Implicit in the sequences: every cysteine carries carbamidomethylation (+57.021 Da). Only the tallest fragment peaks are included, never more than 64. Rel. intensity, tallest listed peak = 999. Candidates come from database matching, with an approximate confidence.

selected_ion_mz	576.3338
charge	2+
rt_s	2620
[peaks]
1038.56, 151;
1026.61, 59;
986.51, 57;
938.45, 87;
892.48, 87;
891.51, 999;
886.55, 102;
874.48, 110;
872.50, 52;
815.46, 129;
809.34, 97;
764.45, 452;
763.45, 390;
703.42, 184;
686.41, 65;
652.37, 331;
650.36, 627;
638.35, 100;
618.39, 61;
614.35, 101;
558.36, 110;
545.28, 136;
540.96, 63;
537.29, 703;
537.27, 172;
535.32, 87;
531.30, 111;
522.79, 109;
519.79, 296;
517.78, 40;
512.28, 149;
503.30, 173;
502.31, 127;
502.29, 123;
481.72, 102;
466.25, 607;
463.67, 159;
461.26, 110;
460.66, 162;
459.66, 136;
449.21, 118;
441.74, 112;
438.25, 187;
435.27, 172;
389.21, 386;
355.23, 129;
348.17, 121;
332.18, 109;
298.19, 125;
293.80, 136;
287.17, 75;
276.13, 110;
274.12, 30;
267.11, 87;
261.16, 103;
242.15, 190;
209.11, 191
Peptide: IFQLLAHPGR
Reliability: 99%
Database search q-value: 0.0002 | From protein: NLR family pyrin domain containing 8 (NLRP8, E1BL33) | Species: Bos taurus | Precursor neutral mass: 1150.653 Da | Residues whose order the peaks leave open: H7-R10
Explained peaks: y4+ (466.25), y5+ (537.29), y6+ (650.36), y7+ (763.45), y8+ (891.51), y9+ (1038.56), y9++ (519.79), b2+ (261.16), b3+ (389.21), b4+ (502.31), b6+ (686.41), y4-NH3+ (449.21), y8-NH3+ (874.48), internal QLL (355.23), internal LLAH (435.27)

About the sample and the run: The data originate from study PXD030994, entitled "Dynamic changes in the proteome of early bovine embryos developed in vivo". Sample: Bos taurus. Experimental condition: strain: Holstein (donor dams); material: pooled embryos; setting: developed in vivo; time: 8-12 cell stage. Enzyme: trypsin. Tandem mass spectra were obtained on timsTOF Pro.